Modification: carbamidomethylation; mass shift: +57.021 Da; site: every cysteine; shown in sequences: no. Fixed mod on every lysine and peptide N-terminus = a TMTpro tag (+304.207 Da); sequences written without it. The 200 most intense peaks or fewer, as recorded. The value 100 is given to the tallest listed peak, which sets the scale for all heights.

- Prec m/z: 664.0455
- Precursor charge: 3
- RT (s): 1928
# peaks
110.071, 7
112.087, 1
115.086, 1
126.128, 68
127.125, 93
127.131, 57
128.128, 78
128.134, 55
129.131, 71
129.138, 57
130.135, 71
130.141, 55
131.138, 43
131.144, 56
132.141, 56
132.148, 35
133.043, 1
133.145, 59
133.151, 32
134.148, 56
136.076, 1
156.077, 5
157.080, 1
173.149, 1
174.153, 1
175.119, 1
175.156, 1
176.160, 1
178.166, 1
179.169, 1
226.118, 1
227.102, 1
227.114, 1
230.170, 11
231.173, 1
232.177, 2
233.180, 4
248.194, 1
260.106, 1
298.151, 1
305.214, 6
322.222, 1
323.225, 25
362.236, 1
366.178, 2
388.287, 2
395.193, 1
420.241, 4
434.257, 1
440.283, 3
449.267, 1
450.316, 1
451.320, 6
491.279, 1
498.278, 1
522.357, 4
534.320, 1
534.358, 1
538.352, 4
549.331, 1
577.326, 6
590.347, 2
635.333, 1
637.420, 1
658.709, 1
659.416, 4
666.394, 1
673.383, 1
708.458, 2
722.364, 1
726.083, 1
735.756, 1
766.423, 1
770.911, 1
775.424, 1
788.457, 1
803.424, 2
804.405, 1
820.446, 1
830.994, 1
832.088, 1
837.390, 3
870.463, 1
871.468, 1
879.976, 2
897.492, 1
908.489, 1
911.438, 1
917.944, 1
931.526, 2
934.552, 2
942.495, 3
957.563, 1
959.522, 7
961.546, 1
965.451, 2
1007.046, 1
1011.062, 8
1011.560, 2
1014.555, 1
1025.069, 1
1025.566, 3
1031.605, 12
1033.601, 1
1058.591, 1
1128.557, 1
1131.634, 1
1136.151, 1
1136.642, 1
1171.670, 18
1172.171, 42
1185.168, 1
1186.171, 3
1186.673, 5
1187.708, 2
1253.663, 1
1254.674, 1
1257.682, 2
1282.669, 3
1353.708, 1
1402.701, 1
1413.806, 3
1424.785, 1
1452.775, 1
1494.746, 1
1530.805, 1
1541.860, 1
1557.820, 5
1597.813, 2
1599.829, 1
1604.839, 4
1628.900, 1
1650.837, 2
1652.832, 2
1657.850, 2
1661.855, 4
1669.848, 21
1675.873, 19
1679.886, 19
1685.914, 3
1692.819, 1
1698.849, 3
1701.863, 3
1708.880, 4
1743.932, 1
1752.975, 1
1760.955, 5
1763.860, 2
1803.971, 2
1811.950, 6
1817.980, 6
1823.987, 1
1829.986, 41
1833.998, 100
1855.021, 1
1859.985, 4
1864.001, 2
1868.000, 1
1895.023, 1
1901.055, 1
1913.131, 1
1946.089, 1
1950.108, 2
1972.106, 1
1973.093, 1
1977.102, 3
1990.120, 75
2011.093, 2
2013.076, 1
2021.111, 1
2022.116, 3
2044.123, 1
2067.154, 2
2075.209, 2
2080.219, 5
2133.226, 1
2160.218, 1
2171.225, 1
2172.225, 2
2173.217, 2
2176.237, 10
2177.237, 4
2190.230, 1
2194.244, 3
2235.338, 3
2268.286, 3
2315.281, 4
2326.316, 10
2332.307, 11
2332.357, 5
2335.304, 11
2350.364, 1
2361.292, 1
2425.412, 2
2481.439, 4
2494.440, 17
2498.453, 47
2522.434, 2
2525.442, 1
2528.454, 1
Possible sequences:
1. GSQPERPPEAVSK (0.90)
Monoisotopic mass: 1989.1140 Da | Share of listed intensity explained: 62% | Cleavages seen: 10 of 12 | Protein: Nuclear speckle splicing regulatory protein 1 (Nsrp1, Q4FZU3) | Species: Rattus norvegicus | Neutral mass: 1989.115 Da | Residues the ladder does not order: P4-E5, P8-E9
Fragment assignments:
m/z 112.087: R-17 immonium
m/z 126.128: reporter ion
m/z 127.125: reporter ion
m/z 127.131: reporter ion
m/z 128.128: reporter ion
m/z 128.134: reporter ion
m/z 129.131: reporter ion
m/z 129.138: reporter ion
m/z 130.135: reporter ion
m/z 130.141: reporter ion
m/z 131.138: reporter ion
m/z 131.144: reporter ion
m/z 132.141: reporter ion
m/z 132.148: reporter ion
m/z 133.145: reporter ion
m/z 133.151: reporter ion
m/z 134.148: reporter ion
m/z 305.214: tag ion
m/z 362.236: b1
m/z 449.267: b2
m/z 451.320: y1
m/z 538.352: y2
m/z 549.331: a3
m/z 577.326: b3
m/z 637.420: y3
m/z 708.458: y4
m/z 775.424: a5
m/z 803.424: b5
m/z 931.526: a6
m/z 934.552: y6
m/z 942.495: b6-17
m/z 959.522: b6
m/z 1031.605: y7
m/z 1187.708: y8
m/z 1254.674: a9
m/z 1282.669: b9
m/z 1353.708: b10
m/z 1413.806: y10
m/z 1424.785: a11
m/z 1452.775: b11
m/z 1541.860: y11
m/z 1628.900: y12
m/z 1990.120: p

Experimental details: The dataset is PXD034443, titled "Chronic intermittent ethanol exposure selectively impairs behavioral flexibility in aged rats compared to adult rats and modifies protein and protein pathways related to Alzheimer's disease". Source organism: Rattus norvegicus. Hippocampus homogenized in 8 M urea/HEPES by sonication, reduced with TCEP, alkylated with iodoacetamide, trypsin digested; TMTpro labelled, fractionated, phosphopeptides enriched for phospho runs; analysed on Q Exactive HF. Conditions of this sample: material: hippocampus; time: young adult (8 weeks old at start); tmt mix: ethanol gavage and water gavage rats; fraction: 20. Digestion was done with trypsin. Source instrument: Q Exactive HF.